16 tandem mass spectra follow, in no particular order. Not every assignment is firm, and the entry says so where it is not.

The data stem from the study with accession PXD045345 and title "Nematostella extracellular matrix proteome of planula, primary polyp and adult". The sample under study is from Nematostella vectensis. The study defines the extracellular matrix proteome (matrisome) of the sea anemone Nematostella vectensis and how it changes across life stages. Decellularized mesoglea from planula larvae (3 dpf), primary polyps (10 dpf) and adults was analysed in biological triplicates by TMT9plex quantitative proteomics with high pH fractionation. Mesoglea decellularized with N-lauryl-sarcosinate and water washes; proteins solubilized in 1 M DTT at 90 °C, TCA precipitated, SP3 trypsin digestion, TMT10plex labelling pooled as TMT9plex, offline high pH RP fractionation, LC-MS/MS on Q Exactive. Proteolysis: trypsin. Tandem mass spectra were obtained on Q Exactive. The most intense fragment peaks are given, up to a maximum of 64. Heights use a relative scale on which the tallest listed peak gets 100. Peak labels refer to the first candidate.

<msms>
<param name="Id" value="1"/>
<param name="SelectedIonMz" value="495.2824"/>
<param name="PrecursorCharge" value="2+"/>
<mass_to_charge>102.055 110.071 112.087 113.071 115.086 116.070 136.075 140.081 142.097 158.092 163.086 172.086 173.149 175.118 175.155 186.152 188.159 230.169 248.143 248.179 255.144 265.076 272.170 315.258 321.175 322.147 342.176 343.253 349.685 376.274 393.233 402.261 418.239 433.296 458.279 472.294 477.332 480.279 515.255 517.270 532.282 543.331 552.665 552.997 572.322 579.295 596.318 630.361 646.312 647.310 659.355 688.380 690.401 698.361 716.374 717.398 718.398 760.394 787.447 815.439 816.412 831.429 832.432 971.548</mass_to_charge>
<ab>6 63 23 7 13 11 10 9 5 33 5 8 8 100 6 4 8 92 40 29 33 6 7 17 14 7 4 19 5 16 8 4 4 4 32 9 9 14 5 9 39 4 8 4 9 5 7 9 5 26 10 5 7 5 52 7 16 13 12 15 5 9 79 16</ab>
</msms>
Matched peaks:
* 175.118 = y1+ +R
* 418.239 = y4+ +SGV
* 532.282 = y5+ +N
* 647.310 = y6+ +D
* 343.253 = b1+ +(+229.16)-I
* 458.279 = b2+ +D
* 572.322 = b3+ +N
* 659.355 = b4+ +S
* 716.374 = b5+ +G
* 815.439 = b6+ +V
* 158.092 = y1-NH3+
* 515.255 = y5-NH3+
* 698.361 = b5-H2O+
* 315.258 = a1+
* 688.380 = a5+
* 787.447 = a6+
* 112.087 = imm. R-NH3
* 230.169 = whole tag
Plausible peptides:
1. (+229.16)-IDNSGVR | 90%
Molecular formula: C38[13C]4H73N12[15N]O14; Matched intensity: 46%; Precursor neutral mass: 988.550 Da

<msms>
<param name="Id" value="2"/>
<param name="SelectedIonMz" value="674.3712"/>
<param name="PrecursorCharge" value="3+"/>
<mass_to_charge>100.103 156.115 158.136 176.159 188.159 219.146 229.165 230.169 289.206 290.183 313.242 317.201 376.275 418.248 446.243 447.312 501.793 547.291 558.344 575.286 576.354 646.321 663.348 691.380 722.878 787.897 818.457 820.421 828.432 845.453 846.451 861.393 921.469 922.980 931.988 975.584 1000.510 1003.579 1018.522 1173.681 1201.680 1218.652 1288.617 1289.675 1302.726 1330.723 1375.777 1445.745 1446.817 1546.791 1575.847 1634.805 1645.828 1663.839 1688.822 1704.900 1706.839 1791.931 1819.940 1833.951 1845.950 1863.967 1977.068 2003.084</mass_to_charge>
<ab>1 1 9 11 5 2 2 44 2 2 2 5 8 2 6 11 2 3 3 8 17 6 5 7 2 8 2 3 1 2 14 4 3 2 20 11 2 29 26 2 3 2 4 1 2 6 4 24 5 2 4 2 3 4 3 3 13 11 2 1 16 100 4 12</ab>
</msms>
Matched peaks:
* 376.275 = y1+ +K(+229.16)
* 447.312 = y2+ +A
* 576.354 = y3+ +E
* 1446.817 = y9+
* 1575.847 = y10+ +E
* 1704.900 = y11+ +E
* 317.201 = b1+ +(+229.16)-S
* 446.243 = b2+ +E
* 575.286 = b3+ +E
* 1445.745 = b9+
* 787.897 = b10++ +E
* 1645.828 = b11+ +A
* 558.344 = y3-H2O+
* 289.206 = a1+
* 418.248 = a2+
* 547.291 = a3+
* 230.169 = whole tag
Plausible peptides:
1. (+229.16)-SEEK(+229.16)ESPAEEAK(+229.16) | 65%
2. something else | 35%
Precursor neutral mass: 2020.092 Da

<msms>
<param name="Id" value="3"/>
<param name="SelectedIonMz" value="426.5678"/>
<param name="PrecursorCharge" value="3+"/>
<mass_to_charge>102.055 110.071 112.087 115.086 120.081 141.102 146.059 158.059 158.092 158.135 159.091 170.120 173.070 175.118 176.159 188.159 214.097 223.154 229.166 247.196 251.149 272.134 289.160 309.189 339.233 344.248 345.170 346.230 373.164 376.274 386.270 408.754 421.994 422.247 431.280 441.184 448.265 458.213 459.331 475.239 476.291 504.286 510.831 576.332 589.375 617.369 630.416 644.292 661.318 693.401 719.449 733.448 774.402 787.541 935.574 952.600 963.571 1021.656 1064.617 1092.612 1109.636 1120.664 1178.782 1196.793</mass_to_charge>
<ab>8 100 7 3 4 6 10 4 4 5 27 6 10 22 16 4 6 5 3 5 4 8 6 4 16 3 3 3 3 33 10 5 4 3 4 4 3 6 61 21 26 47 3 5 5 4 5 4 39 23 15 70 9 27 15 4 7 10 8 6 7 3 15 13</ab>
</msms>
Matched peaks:
* 175.118 = y1+ +R
* 289.160 = y2+ +N
* 475.239 = y3+ +W
* 661.318 = y4+ +W
* 774.402 = y5+ +L
* 504.286 = b2+ +(+229.16)-HH
* 617.369 = b3+ +L
* 309.189 = b3++
* 158.092 = y1-NH3+
* 272.134 = y2-NH3+
* 458.213 = y3-NH3+
* 644.292 = y4-NH3+
* 339.233 = a1+
* 476.291 = a2+
* 589.375 = a3+
* 223.154 = internal HL-CO
* 251.149 = internal HL
* 345.170 = internal WW-CO
* 373.164 = internal WW
* 110.071 = imm. H
* 112.087 = imm. R-NH3
* 159.091 = imm. W
Plausible peptides:
1. (+229.16)-HHLWWNR | 85%
2. something else | 15%
Molecular formula: C58[13C]4H85N18[15N]O11; Matched intensity: 44%; Precursor neutral mass: 1276.682 Da

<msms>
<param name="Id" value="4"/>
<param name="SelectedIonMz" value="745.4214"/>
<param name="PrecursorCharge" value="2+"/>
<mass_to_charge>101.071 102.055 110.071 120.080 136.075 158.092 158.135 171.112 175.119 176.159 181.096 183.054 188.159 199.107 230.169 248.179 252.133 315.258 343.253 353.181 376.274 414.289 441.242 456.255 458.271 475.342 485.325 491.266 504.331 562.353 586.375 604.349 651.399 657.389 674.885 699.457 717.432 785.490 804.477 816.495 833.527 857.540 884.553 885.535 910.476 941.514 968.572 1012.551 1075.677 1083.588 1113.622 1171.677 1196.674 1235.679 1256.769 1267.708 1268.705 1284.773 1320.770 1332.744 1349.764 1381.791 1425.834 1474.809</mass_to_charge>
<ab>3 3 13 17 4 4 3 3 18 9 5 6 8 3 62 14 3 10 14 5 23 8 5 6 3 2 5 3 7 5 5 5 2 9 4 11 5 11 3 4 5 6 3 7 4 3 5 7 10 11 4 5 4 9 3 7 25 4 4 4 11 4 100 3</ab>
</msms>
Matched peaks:
* 175.119 = y1+ +R
* 458.271 = y4+ +PSV
* 343.253 = b1+ +(+229.16)-L
* 414.289 = b2+ +A
* 485.325 = b3+ +A
* 586.375 = b4+ +T
* 699.457 = b5+ +L
* 885.535 = b6+ +W
* 158.092 = y1-NH3+
* 441.242 = y4-NH3+
* 941.514 = y8-CH4SO+
* 1012.551 = y9-CH4SO+
* 1083.588 = y10-CH4SO+
* 968.572 = b7-CH4SO+
* 315.258 = a1+
* 857.540 = a6+
* 230.169 = whole tag
Plausible peptides:
1. (+229.16)-LAATLWM(+15.99)PSVR | 90%
Molecular formula: C65[13C]4H113N16[15N]O17S; Matched intensity: 31%; Precursor neutral mass: 1488.828 Da

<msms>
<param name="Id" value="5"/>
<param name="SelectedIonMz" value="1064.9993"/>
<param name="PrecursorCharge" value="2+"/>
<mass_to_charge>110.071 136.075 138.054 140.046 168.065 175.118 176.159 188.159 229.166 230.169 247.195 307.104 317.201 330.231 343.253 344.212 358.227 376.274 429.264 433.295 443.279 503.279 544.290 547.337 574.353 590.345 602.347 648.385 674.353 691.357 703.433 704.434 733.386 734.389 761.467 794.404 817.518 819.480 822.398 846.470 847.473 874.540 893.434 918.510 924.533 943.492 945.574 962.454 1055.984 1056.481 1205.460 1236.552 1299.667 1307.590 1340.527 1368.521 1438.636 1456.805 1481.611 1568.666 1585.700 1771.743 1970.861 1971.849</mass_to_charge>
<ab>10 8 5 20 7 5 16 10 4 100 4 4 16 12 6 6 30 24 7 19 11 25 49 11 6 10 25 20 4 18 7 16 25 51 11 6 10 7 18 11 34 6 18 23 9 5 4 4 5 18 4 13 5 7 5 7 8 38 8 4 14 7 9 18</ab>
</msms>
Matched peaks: -
Plausible peptides: unassigned
Precursor neutral mass: 2127.984 Da

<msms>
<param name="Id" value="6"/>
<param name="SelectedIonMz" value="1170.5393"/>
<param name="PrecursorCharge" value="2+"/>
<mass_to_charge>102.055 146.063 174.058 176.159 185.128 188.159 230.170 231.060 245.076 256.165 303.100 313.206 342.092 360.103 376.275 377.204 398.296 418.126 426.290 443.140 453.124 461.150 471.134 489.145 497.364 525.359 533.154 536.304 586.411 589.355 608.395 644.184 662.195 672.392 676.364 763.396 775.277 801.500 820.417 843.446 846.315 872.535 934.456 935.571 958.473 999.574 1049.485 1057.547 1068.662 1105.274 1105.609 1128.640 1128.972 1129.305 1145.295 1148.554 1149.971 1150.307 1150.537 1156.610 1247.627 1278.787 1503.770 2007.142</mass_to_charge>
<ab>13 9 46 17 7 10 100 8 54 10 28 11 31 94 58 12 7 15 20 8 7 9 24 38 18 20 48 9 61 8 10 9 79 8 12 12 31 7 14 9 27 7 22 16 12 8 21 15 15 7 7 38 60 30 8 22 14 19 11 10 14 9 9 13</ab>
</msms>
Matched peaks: -
Plausible peptides: unknown
Precursor neutral mass: 2339.064 Da

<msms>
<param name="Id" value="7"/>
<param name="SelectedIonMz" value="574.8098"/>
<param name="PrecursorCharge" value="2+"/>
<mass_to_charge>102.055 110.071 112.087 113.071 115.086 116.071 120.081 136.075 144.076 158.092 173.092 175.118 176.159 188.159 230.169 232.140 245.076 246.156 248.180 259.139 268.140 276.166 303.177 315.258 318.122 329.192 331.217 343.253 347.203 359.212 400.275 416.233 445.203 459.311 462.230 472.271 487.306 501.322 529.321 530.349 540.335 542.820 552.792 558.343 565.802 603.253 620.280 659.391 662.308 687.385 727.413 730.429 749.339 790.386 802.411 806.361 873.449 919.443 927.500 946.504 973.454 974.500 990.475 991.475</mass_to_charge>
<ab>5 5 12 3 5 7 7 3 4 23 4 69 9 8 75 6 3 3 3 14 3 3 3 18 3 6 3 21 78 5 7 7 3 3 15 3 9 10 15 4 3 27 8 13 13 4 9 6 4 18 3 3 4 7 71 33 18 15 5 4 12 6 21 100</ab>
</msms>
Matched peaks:
* 175.118 = y1+ +R
* 246.156 = y2+ +A
* 347.203 = y3+ +T
* 462.230 = y4+ +D
* 662.308 = y6+ +AE
* 487.306 = b3+ +(+229.16)-GVT
* 558.343 = b4+ +A
* 687.385 = b5+ +E
* 802.411 = b6+ +D
* 974.500 = b8+ +TA
* 158.092 = y1-NH3+
* 329.192 = y3-H2O+
* 445.203 = y4-NH3+
* 540.335 = b4-H2O+
* 459.311 = a3+
* 530.349 = a4+
* 659.391 = a5+
* 946.504 = a8+
* 565.802 = p-H2O++
* 102.055 = imm. E
* 112.087 = imm. R-NH3
* 230.169 = whole tag
Plausible peptides:
1. (+229.16)-GVTAEDTAR | 85%
2. something else | 15%
Molecular formula: C44[13C]4H82N13[15N]O18; Matched intensity: 49%; Precursor neutral mass: 1147.605 Da

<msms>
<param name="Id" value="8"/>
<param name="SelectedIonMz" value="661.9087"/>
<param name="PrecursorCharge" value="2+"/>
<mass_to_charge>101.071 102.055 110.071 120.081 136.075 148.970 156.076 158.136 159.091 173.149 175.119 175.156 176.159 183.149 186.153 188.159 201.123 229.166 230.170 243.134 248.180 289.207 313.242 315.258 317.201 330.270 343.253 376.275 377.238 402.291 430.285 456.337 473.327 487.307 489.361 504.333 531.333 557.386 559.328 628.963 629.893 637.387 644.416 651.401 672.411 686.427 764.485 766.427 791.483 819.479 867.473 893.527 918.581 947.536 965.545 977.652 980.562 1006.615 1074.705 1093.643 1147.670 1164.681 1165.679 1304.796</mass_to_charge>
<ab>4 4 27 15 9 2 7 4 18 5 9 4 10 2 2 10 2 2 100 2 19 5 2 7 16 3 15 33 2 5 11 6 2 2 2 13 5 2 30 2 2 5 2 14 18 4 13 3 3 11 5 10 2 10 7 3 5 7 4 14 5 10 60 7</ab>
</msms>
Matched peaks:
* 376.275 = y1+ +K(+229.16)
* 504.333 = y2+ +Q
* 651.401 = y3+ +F
* 764.485 = y4+ +L
* 893.527 = y5+ +E
* 1006.615 = y6+ +L
* 317.201 = b1+ +(+229.16)-S
* 430.285 = b2+ +L
* 559.328 = b3+ +E
* 672.411 = b4+ +L
* 819.479 = b5+ +F
* 947.536 = b6+ +Q
* 487.307 = y2-NH3+
* 289.207 = a1+
* 402.291 = a2+
* 531.333 = a3+
* 644.416 = a4+
* 791.483 = a5+
* 101.071 = imm. Q
* 102.055 = imm. E
* 120.081 = imm. F
* 230.170 = whole tag
Plausible peptides:
1. (+229.16)-SLELFQK(+229.16) | 90%
Molecular formula: C56[13C]8H105N11[15N]2O16; Matched intensity: 51%; Precursor neutral mass: 1321.803 Da

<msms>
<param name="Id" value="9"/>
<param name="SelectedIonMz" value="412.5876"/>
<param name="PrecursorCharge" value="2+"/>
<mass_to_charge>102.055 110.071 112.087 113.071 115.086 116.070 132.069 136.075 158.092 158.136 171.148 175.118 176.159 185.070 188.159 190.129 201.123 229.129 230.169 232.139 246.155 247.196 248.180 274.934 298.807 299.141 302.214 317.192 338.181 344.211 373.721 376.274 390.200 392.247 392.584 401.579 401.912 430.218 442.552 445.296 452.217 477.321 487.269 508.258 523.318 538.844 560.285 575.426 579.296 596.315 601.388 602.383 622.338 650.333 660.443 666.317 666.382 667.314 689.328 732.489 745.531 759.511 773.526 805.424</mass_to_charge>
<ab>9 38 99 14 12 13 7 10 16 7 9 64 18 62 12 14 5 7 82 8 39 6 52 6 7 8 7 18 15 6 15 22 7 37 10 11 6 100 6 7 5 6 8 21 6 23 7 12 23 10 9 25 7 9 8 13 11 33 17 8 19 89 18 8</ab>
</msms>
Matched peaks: -
Plausible peptides: not identified
Precursor neutral mass: 823.161 Da

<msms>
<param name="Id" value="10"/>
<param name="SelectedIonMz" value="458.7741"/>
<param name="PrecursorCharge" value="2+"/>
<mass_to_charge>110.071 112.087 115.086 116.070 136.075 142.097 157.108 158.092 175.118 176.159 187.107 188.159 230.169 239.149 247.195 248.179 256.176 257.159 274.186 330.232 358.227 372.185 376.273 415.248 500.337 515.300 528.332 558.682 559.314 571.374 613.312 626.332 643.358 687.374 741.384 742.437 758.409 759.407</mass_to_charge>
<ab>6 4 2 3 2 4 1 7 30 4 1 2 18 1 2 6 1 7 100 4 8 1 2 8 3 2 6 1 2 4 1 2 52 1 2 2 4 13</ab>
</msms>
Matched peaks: -
Plausible peptides: not identified
Precursor neutral mass: 915.534 Da

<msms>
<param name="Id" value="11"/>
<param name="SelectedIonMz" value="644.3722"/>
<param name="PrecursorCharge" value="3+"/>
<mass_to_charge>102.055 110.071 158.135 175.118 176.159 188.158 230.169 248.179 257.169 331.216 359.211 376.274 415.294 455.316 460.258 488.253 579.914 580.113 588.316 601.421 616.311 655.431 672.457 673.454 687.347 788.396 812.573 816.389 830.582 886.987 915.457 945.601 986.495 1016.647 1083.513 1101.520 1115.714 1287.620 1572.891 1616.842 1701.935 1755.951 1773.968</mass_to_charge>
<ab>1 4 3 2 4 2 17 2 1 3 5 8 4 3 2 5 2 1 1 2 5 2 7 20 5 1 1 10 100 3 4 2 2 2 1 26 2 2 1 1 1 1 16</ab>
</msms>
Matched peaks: -
Plausible peptides: unassigned
Precursor neutral mass: 1930.095 Da

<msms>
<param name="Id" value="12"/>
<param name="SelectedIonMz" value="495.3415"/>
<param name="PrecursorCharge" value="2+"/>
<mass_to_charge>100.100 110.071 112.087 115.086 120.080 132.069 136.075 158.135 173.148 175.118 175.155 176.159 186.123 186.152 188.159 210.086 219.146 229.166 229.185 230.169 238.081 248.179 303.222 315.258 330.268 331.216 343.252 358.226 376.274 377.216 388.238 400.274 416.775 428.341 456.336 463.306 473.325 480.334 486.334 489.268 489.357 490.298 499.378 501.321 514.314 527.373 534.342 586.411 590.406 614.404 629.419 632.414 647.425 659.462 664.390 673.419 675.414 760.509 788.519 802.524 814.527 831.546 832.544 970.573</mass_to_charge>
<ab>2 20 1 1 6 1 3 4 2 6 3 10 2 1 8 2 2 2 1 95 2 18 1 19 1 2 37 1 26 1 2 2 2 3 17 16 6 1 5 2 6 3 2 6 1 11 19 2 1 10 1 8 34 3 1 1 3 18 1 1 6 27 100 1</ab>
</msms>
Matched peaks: -
Plausible peptides: no reliable match
Precursor neutral mass: 988.668 Da

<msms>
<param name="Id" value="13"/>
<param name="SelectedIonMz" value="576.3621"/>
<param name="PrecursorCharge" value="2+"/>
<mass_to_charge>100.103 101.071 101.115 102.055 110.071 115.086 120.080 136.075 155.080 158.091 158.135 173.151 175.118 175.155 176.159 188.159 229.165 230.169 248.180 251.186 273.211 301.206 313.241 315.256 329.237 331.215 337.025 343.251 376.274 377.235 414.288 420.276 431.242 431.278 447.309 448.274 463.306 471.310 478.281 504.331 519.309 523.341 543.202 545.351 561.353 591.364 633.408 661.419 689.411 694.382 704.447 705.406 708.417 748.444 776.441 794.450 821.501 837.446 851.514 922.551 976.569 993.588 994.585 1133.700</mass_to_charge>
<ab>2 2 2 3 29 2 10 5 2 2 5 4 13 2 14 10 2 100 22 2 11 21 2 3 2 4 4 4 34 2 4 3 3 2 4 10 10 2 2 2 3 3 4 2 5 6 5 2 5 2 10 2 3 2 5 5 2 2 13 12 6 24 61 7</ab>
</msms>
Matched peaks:
* 376.274 = y1+ +K(+229.16)
* 447.309 = y2+ +A
* 504.331 = y3+ +G
* 591.364 = y4+ +S
* 704.447 = y5+ +L
* 851.514 = y6+ +F
* 301.206 = b1+ +(+229.16)-A
* 448.274 = b2+ +F
* 561.353 = b3+ +L
* 705.406 = b5+ +SG
* 776.441 = b6+ +A
* 273.211 = a1+
* 420.276 = a2+
* 120.080 = imm. F
* 230.169 = whole tag
Plausible peptides:
1. (+229.16)-AFLSGAK(+229.16) | 90%
Molecular formula: C48[13C]8H92N10[15N]2O13; Matched intensity: 43%; Precursor neutral mass: 1150.710 Da

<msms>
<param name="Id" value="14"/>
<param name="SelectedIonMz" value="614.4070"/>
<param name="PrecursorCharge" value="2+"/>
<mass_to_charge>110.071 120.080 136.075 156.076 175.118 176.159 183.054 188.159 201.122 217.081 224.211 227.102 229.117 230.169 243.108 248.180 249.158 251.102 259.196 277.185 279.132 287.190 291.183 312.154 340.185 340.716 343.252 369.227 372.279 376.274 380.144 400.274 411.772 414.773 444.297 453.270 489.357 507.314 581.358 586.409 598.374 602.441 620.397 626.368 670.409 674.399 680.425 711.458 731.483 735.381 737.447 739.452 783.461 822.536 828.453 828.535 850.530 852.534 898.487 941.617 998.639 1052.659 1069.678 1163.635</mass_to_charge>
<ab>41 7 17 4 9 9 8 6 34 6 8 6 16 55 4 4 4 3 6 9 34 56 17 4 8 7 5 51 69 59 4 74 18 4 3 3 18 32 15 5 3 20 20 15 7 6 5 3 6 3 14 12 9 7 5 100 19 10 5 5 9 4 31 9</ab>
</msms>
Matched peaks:
* 376.274 = y1+ +K(+229.16)
* 489.357 = y2+ +L
* 602.441 = y3+ +L
* 731.483 = y4+ +E
* 828.535 = y5+ +P
* 414.773 = y5++
* 941.617 = y6+ +I
* 287.190 = b1+ +(+229.16)-G
* 400.274 = b2+ +I
* 626.368 = b4+ +PE
* 739.452 = b5+ +L
* 852.534 = b6+ +L
* 259.196 = a1+
* 372.279 = a2+
* 598.374 = a4+
* 711.458 = a5+
* 227.102 = internal PE
* 340.185 = internal IPE
* 453.270 = internal IPEL
* 230.169 = whole tag
Plausible peptides:
1. (+229.16)-GIPELLK(+229.16) | 90%
Molecular formula: C52[13C]8H104N10[15N]2O14; Matched intensity: 50%; Precursor neutral mass: 1226.799 Da

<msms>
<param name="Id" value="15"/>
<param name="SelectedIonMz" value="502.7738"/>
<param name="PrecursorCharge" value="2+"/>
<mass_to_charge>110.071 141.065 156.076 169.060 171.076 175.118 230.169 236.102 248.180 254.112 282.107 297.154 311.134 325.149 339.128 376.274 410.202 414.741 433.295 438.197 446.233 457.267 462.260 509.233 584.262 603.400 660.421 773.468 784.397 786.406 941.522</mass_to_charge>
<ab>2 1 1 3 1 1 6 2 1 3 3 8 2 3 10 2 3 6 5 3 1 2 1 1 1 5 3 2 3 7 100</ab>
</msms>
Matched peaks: -
Plausible peptides: no peptide assigned
Precursor neutral mass: 1003.533 Da

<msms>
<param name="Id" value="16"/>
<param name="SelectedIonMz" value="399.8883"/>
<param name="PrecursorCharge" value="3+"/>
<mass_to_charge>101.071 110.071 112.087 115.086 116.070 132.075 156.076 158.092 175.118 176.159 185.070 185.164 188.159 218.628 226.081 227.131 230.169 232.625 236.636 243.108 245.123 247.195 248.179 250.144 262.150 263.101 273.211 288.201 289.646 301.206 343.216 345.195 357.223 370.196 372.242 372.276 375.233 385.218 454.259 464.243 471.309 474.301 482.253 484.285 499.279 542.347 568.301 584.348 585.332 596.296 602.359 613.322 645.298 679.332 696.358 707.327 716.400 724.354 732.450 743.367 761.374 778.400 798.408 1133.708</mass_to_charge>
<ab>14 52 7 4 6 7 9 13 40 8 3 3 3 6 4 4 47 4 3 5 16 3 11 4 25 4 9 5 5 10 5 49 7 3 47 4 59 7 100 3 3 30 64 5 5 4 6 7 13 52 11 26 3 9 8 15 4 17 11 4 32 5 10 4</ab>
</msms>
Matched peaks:
* 175.118 = y1+ +R
* 262.150 = y2+ +S
* 375.233 = y3+ +L
* 474.301 = y4+ +V
* 602.359 = y5+ +Q
* 716.400 = y6+ +N
* 345.195 = b1+ +(+229.16)-D
* 482.253 = b2+ +H
* 596.296 = b3+ +N
* 724.354 = b4+ +Q
* 158.092 = y1-NH3+
* 245.123 = y2-NH3+
* 357.223 = y3-H2O+
* 584.348 = y5-H2O+
* 585.332 = y5-NH3+
* 464.243 = b2-H2O+
* 232.625 = b2-H2O++
* 289.646 = b3-H2O++
* 707.327 = b4-NH3+
* 454.259 = a2+
* 568.301 = a3+
* 696.358 = a4+
* 243.108 = internal NQ
* 101.071 = imm. Q
* 110.071 = imm. H
* 112.087 = imm. R-NH3
* 230.169 = whole tag
Plausible peptides:
1. (+229.16)-DHNQVLSR | 99%
Molecular formula: C47[13C]4H85N16[15N]O16; Matched intensity: 70%; Precursor neutral mass: 1196.643 Da